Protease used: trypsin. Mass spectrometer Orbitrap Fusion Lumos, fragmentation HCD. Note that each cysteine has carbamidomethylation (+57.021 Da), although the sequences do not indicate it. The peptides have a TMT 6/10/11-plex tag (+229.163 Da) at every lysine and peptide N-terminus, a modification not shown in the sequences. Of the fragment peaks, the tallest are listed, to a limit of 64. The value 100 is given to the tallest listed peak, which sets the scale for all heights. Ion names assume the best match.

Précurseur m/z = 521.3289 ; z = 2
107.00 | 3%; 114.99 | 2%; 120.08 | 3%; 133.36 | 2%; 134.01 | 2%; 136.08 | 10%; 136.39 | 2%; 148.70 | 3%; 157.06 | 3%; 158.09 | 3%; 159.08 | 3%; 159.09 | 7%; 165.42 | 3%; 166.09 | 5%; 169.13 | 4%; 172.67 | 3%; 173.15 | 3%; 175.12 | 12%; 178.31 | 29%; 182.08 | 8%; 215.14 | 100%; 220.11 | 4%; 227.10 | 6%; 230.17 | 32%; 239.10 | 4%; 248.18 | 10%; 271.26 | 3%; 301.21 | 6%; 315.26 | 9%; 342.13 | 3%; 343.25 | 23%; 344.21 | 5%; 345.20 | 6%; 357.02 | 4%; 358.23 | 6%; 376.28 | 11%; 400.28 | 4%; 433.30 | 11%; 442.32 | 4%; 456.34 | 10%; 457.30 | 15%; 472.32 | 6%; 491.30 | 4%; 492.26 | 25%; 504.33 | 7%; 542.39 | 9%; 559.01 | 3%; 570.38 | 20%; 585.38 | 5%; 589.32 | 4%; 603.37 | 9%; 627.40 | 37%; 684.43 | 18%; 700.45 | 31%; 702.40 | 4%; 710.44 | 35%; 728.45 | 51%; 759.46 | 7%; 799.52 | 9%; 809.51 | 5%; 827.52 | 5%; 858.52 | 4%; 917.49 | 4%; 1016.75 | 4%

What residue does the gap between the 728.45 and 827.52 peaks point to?
Delta = 99.07; match: valine (V) (residue mass 99.07).

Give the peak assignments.
215.14 -> y2; 343.25 -> b1; 400.28 -> b2; 457.30 -> b3; 570.38 -> b4; 627.40 -> b5; 728.45 -> b6; 827.52 -> b7; 710.44 -> b6-H2O; 809.51 -> b7-H2O; 315.26 -> a1; 542.39 -> a4; 700.45 -> a6; 799.52 -> a7; 159.08 -> int. GT; 230.17 -> whole tag

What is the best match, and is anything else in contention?
IGGIGTVPV
Certainty: high, 99%

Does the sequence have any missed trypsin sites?
Zero.

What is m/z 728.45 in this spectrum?
The peak at m/z 728.45 comes from b6, that is, the first 6 residues (IGGIGT), charge 1+.

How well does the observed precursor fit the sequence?
Since the calculated m/z is 521.3289, the error works out to 0.0 ppm.

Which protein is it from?
Elongation factor 1-alpha 1 (Eef1a1, P10126), residues 256 to 264; the same sequence is also encoded elsewhere (other genes: 1).